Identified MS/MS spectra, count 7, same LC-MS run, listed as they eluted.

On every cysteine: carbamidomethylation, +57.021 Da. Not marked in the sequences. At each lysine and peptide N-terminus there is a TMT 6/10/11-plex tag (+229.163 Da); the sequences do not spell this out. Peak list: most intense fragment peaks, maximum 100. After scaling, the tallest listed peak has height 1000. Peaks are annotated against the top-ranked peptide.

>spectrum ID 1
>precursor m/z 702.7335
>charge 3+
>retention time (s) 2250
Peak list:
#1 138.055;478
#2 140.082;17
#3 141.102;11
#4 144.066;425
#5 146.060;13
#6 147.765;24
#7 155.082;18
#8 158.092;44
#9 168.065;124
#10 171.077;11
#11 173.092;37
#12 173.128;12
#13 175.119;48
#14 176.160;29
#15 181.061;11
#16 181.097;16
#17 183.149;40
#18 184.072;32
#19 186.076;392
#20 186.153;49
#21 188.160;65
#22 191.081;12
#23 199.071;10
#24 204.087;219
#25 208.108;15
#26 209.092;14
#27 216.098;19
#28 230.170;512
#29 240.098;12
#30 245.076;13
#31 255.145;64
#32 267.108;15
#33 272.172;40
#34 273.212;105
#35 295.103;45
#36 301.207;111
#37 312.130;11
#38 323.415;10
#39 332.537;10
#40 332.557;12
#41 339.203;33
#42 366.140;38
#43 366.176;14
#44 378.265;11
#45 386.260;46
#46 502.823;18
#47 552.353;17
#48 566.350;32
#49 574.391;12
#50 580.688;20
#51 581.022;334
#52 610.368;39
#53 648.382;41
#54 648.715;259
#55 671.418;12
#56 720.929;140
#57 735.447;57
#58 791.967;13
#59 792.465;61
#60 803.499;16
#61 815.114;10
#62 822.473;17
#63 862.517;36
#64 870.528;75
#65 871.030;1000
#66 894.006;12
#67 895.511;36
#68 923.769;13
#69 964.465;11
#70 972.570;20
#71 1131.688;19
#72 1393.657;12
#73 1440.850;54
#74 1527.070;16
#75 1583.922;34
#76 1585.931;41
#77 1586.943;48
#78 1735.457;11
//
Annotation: 138.06 ox HexNAc fragment; 144.07 ox HexNAc fragment; 158.09 y1-NH3; 168.07 ox HexNAc-2H2O; 175.12 y1; 186.08 ox HexNAc-H2O; 204.09 ox HexNAc; 230.17 intact tag; 255.15 y2-NH3; 272.17 y2; 273.21 a1; 301.21 b1; 339.20 internal-QPL; 366.14 ox HexHexNAc; 378.27 b3²⁺; 566.35 b6²⁺; 581.02 Y0³⁺; 610.37 y5; 648.72 Y1³⁺; 671.42 b8²⁺; 720.93 y10²⁺; 735.45 b9²⁺; 871.03 Y0²⁺; 972.57 Y1²⁺; 1131.69 b6; 1440.85 y10
Ranked matches: {"APKFT[Glycan:O-HexNAc1Hex1]QPLQPR": 0.90}
Molecular formula: C89[13C]8H158N20[15N]2O29 | Precursor error: +0.6 ppm | Share of listed intensity explained: 79% | From protein: Discoidin, CUB and LCCL domain-containing protein 2 (DCBLD2, Q96PD2) | Protein positions: 486-496 | Precursor neutral mass: 2105.179 Da

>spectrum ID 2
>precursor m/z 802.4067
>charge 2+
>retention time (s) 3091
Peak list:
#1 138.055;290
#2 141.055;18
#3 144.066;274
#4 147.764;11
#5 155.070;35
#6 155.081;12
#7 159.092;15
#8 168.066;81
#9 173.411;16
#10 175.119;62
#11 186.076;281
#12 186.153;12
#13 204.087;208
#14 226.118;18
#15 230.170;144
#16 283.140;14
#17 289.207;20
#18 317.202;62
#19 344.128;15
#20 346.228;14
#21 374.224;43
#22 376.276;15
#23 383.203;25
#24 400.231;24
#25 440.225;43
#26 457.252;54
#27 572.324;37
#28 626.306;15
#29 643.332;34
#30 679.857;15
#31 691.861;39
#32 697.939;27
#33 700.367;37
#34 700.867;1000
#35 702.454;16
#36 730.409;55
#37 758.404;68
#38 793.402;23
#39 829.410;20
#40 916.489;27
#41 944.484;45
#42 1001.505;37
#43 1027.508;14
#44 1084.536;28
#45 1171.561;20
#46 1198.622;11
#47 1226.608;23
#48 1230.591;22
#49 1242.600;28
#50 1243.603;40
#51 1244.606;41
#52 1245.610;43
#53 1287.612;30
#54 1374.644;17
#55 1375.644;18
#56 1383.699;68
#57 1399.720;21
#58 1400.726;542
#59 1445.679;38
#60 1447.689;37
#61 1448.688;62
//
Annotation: 138.06 ox HexNAc fragment; 144.07 ox HexNAc fragment; 155.08 internal-GP; 159.09 immonium W; 168.07 ox HexNAc-2H2O; 175.12 y1; 186.08 ox HexNAc-H2O; 204.09 ox HexNAc; 226.12 internal-PQ; 230.17 intact tag; 283.14 internal-GPQ; 289.21 a1; 317.20 b1; 346.23 a2; 374.22 b2; 383.20 y3-NH3; 400.23 y3; 440.23 y4-NH3; 457.25 y4; 572.32 b4; 626.31 y5-NH3; 643.33 y5; 700.87 Y0²⁺; 730.41 a5; 758.40 b5; 829.41 y6; 916.49 a6; 944.48 b6; 1001.51 b7; 1027.51 y8; 1084.54 y9; 1198.62 a9; 1226.61 b9; 1400.73 Y0
Ranked matches: {"SGPTWWGPQR plus O-linked sugar of composition HexNAc1 (+203.079 Da), site not determined": 0.90}
Precursor neutral mass: 1602.799 Da

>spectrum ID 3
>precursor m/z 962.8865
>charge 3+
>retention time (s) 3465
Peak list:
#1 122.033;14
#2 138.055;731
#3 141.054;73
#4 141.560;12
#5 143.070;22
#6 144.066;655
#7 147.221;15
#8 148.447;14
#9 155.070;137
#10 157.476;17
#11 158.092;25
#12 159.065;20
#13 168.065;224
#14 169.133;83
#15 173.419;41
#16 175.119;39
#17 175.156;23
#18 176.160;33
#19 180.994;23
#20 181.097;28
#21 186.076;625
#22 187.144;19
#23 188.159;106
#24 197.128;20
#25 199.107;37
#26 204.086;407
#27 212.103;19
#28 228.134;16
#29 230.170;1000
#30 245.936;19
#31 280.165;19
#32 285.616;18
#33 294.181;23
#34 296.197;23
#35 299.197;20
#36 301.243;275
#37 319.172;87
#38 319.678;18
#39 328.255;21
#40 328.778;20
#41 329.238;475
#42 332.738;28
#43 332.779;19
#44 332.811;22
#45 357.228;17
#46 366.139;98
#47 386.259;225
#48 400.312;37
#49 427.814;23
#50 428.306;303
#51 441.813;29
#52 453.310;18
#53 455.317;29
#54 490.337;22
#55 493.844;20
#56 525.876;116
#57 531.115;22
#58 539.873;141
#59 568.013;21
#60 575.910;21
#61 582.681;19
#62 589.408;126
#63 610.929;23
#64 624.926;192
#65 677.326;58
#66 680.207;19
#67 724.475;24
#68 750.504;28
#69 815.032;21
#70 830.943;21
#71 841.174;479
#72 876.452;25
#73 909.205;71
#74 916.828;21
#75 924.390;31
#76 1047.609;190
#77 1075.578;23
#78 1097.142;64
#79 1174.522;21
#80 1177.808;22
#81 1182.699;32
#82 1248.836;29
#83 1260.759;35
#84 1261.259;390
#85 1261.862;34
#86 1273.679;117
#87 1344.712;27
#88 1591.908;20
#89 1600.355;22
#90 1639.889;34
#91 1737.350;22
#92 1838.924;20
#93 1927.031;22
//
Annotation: 138.06 ox HexNAc fragment; 144.07 ox HexNAc fragment; 158.09 y1-NH3; 168.07 ox HexNAc-2H2O; 169.13 internal-VP-CO; 175.12 y1; 181.10 internal-PT-H2O; 186.08 ox HexNAc-H2O; 197.13 internal-VP; 199.11 internal-PT; 204.09 ox HexNAc; 228.13 internal-VQ; 230.17 intact tag; 296.20 internal-PVV; 301.24 a1; 319.17 y3; 329.24 b1; 366.14 ox HexHexNAc; 400.31 a2; 428.31 b2; 441.81 b4²⁺; 455.32 internal-PK; 490.34 b5²⁺; 539.87 b6²⁺; 589.41 b7²⁺; 624.93 b8²⁺; 677.33 y6; 750.50 internal-PKPVV; 815.03 b12-H2O²⁺; 841.17 Y0³⁺; 1047.61 y18²⁺; 1075.58 y10; 1097.14 y19²⁺; 1177.81 b7; 1248.84 b8; 1261.26 Y0²⁺; 1273.68 y12; 1344.71 y13; 1639.89 y16
Ranked matches: {"VVPKPVVAPTLSVVQTEGSR + O-linked sugar of composition HexNAc1Hex1 (+365.132 Da) (site open)": 0.90}
Precursor neutral mass: 2885.638 Da

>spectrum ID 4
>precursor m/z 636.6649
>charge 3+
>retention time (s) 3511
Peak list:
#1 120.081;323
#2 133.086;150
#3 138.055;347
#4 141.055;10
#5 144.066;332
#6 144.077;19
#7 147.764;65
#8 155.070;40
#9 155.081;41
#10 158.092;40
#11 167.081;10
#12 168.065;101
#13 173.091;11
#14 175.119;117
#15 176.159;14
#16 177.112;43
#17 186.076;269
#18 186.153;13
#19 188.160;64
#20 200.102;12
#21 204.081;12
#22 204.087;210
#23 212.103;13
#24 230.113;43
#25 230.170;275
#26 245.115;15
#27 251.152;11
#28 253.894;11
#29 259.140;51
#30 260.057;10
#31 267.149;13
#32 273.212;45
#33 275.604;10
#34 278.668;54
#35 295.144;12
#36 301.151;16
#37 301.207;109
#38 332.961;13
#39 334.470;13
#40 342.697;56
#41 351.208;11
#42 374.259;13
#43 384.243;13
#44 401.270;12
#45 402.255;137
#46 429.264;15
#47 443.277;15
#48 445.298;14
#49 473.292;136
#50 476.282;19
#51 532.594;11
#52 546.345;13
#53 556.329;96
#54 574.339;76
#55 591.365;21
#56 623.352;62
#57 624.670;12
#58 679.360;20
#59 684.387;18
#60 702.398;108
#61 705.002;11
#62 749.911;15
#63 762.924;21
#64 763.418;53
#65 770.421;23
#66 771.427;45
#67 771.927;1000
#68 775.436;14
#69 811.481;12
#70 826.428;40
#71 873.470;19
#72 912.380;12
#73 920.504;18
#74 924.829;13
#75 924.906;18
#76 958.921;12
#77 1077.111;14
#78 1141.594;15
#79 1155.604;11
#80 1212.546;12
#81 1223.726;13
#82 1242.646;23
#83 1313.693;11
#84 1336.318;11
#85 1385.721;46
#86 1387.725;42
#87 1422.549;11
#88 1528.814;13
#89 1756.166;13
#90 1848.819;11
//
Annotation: 120.08 immonium F; 138.06 ox HexNAc fragment; 144.07 ox HexNAc fragment; 155.08 internal-TA-H2O; 158.09 y1-NH3; 168.07 ox HexNAc-2H2O; 173.09 internal-TA; 175.12 y1; 186.08 ox HexNAc-H2O; 200.10 internal-QA; 204.09 ox HexNAc; 212.10 internal-TQ-H2O; 230.11 internal-TQ; 230.17 intact tag; 259.14 y2-NH3; 267.15 internal-FF-CO; 273.21 a1; 295.14 internal-FF; 301.15 internal-ATQ; 301.21 b1; 374.26 a2; 384.24 b2-H2O; 402.26 b2; 445.30 a3; 473.29 b3; 476.28 y4; 546.35 a4; 556.33 b4-H2O; 574.34 b4; 623.35 y5; 684.39 b5-H2O; 702.40 b5; 770.42 y6; 771.93 Y0²⁺; 873.47 Y1²⁺; 920.50 b7; 1141.59 y10; 1242.65 y11
Ranked matches: {"ATATQAFFSITR + O-linked sugar of composition HexNAc1Hex1 (+365.132 Da) (site open)": 0.90}
Precursor neutral mass: 1906.973 Da

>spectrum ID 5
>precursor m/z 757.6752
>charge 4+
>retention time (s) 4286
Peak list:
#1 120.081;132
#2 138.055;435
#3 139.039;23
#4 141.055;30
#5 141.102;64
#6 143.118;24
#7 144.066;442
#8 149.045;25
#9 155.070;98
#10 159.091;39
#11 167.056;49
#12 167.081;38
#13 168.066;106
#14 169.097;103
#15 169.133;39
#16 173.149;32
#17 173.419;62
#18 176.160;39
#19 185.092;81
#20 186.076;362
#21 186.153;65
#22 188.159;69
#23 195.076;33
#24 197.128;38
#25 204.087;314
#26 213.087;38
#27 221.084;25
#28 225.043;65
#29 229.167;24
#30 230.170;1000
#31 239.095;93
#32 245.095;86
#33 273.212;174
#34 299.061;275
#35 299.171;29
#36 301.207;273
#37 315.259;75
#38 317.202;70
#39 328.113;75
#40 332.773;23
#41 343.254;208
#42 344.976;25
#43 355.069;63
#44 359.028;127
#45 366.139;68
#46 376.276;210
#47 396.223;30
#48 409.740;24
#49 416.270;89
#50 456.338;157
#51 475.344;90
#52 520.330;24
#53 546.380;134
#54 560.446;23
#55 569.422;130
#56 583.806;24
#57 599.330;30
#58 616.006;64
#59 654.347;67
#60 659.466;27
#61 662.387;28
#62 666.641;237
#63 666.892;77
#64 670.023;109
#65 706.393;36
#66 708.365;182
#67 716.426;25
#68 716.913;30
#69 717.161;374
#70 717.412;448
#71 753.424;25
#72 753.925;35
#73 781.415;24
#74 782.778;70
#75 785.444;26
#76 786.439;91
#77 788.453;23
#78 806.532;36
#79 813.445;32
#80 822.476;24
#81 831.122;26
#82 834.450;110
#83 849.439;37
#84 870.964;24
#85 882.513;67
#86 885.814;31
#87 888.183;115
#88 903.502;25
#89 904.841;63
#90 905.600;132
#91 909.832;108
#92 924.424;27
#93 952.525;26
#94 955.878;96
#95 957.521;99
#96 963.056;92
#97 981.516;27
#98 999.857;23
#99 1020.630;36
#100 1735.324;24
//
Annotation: 120.08 immonium F; 138.06 ox HexNAc fragment; 144.07 ox HexNAc fragment; 168.07 ox HexNAc-2H2O; 186.08 ox HexNAc-H2O; 204.09 ox HexNAc; 230.17 intact tag; 273.21 a1; 301.21 b1; 328.11 internal-PDD; 366.14 ox HexHexNAc; 376.28 y1; 409.74 b6-NH3²⁺; 475.34 y2; 546.38 y3; 659.47 y4; 706.39 b18³⁺; 717.16 Y1⁴⁺; 717.41 Y1⁴⁺ isotope; 806.53 y5; 813.45 b14-NH3²⁺; 870.96 b15-NH3²⁺; 888.18 Y0³⁺; 905.60 y6; 955.88 Y1³⁺; 963.06 y16²⁺; 1020.63 y7
Ranked matches: {"APPSRPAAPSLRPDDVFIAVK and O-linked sugar of composition HexNAc1Hex1 (+365.132 Da), position not fixed by the fragments": 0.90}
Precursor neutral mass: 3026.672 Da

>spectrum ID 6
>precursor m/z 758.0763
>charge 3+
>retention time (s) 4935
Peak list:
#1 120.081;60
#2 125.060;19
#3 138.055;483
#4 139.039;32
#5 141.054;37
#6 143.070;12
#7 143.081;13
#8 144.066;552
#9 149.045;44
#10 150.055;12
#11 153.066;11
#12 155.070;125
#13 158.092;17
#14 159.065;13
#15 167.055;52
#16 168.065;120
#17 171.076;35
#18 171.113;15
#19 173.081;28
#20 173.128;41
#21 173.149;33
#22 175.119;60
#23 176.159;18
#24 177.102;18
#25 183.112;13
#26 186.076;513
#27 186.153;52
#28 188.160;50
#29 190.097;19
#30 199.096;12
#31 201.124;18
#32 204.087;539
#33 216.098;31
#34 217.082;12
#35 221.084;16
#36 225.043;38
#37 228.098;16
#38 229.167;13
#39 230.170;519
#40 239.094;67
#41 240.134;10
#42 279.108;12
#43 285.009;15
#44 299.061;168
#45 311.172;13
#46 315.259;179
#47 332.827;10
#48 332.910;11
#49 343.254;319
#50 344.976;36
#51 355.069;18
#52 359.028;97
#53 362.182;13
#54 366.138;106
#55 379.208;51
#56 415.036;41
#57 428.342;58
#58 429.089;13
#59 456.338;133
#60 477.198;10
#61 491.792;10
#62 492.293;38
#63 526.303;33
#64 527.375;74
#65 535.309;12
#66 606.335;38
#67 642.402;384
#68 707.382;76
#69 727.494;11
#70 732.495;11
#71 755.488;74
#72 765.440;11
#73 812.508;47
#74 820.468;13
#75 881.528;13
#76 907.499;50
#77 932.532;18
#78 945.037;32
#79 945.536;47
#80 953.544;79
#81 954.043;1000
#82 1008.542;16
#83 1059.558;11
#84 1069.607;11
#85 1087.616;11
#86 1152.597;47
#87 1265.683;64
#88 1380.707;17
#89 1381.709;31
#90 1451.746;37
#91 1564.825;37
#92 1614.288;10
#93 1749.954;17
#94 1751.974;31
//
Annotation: 120.08 immonium F; 138.06 ox HexNAc fragment; 144.07 ox HexNAc fragment; 158.09 y1-NH3; 168.07 ox HexNAc-2H2O; 171.11 internal-LG; 173.13 internal-SI-CO; 175.12 y1; 183.11 internal-SI-H2O; 186.08 ox HexNAc-H2O; 201.12 internal-SI; 204.09 ox HexNAc; 216.10 internal-TN; 230.17 intact tag; 315.26 a1; 343.25 b1; 362.18 y3-NH3; 366.14 ox HexHexNAc; 379.21 y3; 428.34 a2; 456.34 b2; 492.29 y4; 527.38 b3; 606.34 y5; 642.40 b4; 707.38 y6; 727.49 a5; 755.49 b5; 812.51 b6; 820.47 y7; 881.53 b7-H2O; 907.50 y8; 954.04 Y0²⁺; 1008.54 y9; 1069.61 b9-H2O; 1087.62 b9; 1152.60 y11; 1265.68 y12; 1380.71 y13; 1451.75 y14; 1564.83 y15
Ranked matches: {"LIADLGSTSITNLGFR with O-linked sugar of composition HexNAc1Hex1 (+365.132 Da); the site is not settled": 0.90}
Precursor neutral mass: 2271.207 Da

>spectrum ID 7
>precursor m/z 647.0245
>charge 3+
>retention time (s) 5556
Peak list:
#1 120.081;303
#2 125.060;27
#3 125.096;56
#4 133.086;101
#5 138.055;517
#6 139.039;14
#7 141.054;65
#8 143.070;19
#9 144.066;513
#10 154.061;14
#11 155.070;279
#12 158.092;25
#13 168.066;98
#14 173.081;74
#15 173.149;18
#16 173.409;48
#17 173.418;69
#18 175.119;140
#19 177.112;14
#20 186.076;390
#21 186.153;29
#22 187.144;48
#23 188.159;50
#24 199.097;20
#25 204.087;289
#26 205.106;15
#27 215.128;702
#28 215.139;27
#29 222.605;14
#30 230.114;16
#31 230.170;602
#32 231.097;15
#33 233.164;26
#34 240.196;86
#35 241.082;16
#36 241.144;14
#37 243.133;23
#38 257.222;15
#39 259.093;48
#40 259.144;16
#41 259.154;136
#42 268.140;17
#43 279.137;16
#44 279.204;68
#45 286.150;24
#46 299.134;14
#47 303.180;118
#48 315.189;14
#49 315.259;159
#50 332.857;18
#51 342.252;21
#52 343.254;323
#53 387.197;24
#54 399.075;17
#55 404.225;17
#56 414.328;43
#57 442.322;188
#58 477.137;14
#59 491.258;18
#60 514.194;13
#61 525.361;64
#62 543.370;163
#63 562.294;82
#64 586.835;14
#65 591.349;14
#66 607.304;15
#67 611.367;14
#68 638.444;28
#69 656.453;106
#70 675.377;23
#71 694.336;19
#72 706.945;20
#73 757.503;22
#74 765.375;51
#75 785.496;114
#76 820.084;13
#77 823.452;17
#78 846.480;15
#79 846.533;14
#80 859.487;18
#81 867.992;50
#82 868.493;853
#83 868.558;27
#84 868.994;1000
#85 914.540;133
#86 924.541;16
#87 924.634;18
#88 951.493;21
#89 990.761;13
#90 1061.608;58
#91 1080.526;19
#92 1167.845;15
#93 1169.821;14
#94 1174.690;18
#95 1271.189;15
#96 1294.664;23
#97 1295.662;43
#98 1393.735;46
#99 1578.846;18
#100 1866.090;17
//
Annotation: 120.08 immonium F; 138.06 ox HexNAc fragment; 144.07 ox HexNAc fragment; 158.09 y1-NH3; 168.07 ox HexNAc-2H2O; 175.12 y1; 186.08 ox HexNAc-H2O; 187.14 internal-TL-CO; 204.09 ox HexNAc; 215.14 internal-TL; 230.11 internal-TQ; 230.17 intact tag; 231.10 internal-EE-CO; 241.08 internal-EE-H2O; 243.13 internal-LE; 259.09 internal-EE; 286.15 y2-NH3; 303.18 y2; 315.26 a1; 343.25 b1; 387.20 y3-NH3; 404.23 y3; 414.33 a2; 442.32 b2; 491.26 y4; 525.36 b3-H2O; 543.37 b3; 562.29 y5; 638.44 b4-H2O; 656.45 b4; 675.38 y6; 757.50 a5; 785.50 b5; 868.49 Y0²⁺; 868.99 Y0²⁺ isotope; 914.54 b6; 951.49 y8; 1061.61 b7; 1080.53 y9; 1174.69 b8; 1294.66 y11; 1393.74 y12
Ranked matches: {"LVTLEEFLASTQR + O-linked sugar of composition HexNAc1 (+203.079 Da) (site open)": 0.90}
Precursor neutral mass: 1938.052 Da

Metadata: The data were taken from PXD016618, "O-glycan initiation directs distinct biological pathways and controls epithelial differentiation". The material is from Homo sapiens. Digestion protease: trypsin.